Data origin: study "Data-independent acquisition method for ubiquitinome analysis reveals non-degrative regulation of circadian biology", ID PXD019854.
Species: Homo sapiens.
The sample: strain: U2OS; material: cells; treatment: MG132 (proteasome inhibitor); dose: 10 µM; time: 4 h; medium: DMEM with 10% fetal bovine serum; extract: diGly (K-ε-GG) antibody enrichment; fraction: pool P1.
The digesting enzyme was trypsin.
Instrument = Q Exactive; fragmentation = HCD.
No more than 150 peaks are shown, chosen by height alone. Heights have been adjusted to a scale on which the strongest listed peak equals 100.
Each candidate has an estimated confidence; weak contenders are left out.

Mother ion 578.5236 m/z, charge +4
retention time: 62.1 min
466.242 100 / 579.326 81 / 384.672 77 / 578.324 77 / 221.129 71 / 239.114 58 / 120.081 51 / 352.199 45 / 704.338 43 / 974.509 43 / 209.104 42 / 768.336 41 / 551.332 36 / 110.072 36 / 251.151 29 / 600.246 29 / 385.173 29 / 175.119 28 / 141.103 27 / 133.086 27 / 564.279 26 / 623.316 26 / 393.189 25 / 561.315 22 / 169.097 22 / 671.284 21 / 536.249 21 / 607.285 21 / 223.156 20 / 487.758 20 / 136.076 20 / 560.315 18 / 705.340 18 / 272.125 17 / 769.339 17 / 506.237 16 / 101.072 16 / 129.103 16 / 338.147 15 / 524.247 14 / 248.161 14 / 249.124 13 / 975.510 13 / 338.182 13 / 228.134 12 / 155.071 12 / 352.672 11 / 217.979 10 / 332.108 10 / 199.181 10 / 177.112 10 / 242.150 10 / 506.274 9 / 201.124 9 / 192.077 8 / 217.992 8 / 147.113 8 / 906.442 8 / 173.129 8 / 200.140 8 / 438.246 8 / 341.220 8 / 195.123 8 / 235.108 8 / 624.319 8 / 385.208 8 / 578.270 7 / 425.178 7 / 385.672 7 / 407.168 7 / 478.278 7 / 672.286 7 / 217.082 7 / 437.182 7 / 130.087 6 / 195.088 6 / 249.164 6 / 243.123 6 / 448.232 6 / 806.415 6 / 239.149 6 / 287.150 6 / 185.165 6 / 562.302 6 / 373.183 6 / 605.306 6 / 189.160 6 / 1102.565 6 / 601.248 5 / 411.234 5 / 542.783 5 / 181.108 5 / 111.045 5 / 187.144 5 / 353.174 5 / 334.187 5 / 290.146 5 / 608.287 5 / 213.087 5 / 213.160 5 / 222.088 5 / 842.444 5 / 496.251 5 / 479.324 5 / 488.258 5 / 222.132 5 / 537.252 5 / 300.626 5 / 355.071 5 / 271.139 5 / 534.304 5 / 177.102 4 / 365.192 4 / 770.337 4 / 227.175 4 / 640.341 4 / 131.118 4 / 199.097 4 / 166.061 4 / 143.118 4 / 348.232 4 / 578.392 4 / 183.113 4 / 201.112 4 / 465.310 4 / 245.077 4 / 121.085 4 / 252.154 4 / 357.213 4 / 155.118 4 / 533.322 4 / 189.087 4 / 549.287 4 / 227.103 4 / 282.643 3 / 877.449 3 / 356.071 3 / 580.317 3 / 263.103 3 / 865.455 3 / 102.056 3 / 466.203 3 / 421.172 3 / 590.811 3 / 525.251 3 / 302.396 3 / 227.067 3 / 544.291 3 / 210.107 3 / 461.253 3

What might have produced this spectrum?
AHESVVK(+114.04)SEDFSLPAYM(+15.99)DR, high, 99%

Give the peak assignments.
y_1 (175.119) | y_2 (290.146) | y_3 (437.182) | y_4 (600.246) | y_4^2 (300.626) | y_5 (671.284) | y_6 (768.336) | y_6^2 (384.672) | b_2 (209.104) | b_3 (338.147) | b_4 (425.178) | b_5 (524.247) | b_6 (623.316) | b_7 (865.455) | y_3-64 (373.183) | y_4-64 (536.249) | y_5-64 (607.285) | y_6-64 (704.338) | y_6-64^2 (352.672) | b_4-18 (407.168) | b_5-18 (506.237) | b_6-18 (605.306) | a_2 (181.108) | a_5 (496.251) | internal SED (332.108) | Imm-E (102.056) | Imm-H (110.072) | Imm-F (120.081) | Imm-Y (136.076) | Imm-F 13C (121.085) | b_2 13C (210.107) | y_6-64^2 13C (353.174) | y_6^2 13C (385.173) | y_6^2 13C2 (385.672) | b_5 13C (525.251) | y_4-64 13C (537.252) | y_4 13C (601.248) | y_5-64 13C (608.287) | b_6 13C (624.319) | y_5 13C (672.286) | y_6-64 13C (705.340) | y_6 13C (769.339) | y_6 13C2 (770.337)

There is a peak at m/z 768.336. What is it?
The peak at m/z 768.336 is y_6: the last 6 residues (PAYMDR), charge 1+.